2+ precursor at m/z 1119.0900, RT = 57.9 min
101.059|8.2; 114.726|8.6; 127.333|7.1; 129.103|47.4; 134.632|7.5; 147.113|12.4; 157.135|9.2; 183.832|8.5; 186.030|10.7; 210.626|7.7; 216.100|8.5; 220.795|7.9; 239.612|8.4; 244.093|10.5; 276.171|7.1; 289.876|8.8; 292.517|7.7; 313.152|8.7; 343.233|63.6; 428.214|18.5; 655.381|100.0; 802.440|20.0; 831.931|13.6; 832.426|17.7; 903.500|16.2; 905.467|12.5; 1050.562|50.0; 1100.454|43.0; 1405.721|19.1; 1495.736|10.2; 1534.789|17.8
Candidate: ALQDFKEGNAIFTFPNTPVK (90%)
Calculated monoisotopic mass: 2236.1528 Da
Precursor mass error: +5.6 ppm
Explained intensity: 74%
Bonds covered: 10 of 19
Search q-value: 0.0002
From protein: Sulfide:quinone oxidoreductase, mitochondrial (SQOR, Q9Y6N5)
Observed mass: 2236.165 Da
Marked peaks:
y1-18 129.103
y1 147.113
a2 157.135
int. QD 244.093
int. FK 276.171
int. PNT 313.152
y3 343.233
b4 428.214
y6 655.381
y7 802.440
y15^2+ 831.931
b7 832.426
y8 903.500
y16^2+ 905.467
y9 1050.562
y13 1405.721
y14 1534.789

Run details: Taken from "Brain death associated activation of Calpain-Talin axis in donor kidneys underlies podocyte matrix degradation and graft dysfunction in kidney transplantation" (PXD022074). Biological source: Homo sapiens. Conditions of this sample: run type: fraction series; material: kidney cortex biopsy, pooled; fraction: gel slice 15. The peptides come from proteins digested with trypsin. The experiment used Q Exactive HF as its mass spectrometer.